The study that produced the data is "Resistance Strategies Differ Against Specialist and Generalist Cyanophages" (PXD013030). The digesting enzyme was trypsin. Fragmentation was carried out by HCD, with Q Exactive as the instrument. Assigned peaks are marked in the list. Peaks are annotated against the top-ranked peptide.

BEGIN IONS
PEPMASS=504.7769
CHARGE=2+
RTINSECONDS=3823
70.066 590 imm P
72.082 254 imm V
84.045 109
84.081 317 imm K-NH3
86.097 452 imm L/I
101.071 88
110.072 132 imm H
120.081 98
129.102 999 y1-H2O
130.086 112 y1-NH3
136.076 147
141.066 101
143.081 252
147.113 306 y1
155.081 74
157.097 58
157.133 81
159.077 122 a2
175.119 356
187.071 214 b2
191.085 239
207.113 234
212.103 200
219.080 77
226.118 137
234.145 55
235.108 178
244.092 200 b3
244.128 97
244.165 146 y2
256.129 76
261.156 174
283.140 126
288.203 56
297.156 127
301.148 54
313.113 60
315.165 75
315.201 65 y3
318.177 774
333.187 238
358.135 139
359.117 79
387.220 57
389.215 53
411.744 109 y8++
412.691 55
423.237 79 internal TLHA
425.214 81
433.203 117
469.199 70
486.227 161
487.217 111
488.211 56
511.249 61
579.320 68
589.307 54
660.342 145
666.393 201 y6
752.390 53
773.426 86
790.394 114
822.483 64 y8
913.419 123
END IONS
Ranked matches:
* ADGVTLHAPK (0.99)
Modifications: none; Mass error: -0.7 ppm; Backbone bonds with an ion: 6 of 9; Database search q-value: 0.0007; Measured neutral mass: 1007.539 Da; Residues the ladder does not order: A1-D2, T5-H7